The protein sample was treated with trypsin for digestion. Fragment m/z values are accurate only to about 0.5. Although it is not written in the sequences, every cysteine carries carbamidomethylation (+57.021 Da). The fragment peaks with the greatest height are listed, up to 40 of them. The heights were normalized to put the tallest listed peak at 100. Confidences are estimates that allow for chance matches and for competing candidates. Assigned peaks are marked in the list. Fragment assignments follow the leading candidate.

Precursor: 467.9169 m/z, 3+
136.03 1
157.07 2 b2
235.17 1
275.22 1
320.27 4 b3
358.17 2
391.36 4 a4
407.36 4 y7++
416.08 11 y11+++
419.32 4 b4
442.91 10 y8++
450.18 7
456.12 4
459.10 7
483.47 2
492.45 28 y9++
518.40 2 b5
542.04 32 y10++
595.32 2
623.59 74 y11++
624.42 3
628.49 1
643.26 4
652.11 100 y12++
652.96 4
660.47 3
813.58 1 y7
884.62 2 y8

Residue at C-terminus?
K, lysine.

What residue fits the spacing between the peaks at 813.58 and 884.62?
A residue mass of 71.04, that of alanine (A), matches the observed gap of 71.04.

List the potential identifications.
VGYVVASEHAIEK - secure

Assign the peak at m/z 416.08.
The peak at m/z 416.08 comes from y11+++, that is, the last 11 residues (YVVASEHAIEK), charge 3+.